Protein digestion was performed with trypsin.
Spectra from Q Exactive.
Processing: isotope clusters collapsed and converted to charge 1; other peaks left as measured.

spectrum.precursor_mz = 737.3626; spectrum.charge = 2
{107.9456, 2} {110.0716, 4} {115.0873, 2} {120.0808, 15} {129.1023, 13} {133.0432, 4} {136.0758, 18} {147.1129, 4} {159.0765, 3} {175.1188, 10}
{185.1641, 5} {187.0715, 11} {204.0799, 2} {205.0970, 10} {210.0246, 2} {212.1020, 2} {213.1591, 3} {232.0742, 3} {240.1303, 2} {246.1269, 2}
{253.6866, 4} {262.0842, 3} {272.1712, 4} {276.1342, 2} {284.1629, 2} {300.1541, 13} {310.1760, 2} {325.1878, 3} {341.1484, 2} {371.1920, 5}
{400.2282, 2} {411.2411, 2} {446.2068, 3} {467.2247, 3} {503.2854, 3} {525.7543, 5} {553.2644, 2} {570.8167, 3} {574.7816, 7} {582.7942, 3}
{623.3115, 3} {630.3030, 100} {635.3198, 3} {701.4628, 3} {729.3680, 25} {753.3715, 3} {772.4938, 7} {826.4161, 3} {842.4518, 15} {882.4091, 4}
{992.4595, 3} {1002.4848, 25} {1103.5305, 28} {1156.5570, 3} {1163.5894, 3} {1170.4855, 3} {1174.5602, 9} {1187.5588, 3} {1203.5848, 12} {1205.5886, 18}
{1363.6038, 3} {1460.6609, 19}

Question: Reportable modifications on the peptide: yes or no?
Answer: Yes, this peptide carries carbamidomethylation on C6 and carbamidomethylation on C10.

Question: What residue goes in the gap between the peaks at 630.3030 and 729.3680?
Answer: Gap 99.0650: valine (V), residue mass 99.0684.

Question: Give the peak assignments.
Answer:
630.30  y5
1103.53  y9
729.37  y6
1002.48  y8
842.45  y7
300.15  b3
187.07  b2
175.12  y1
1174.56  y10
371.19  b4
185.16  int. IV-CO
272.17  y2
133.04  immonium C(cam)
1156.56  y10-H2O
635.32  y11-H2O²⁺
446.21  int. LATC(cam)
826.42  b8-H2O
159.08  a2
262.08  int. TC(cam)
213.16  int. IV

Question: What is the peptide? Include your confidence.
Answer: GELATC(cam)IVPC(cam)TPR (99%)

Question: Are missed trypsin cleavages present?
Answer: There are none.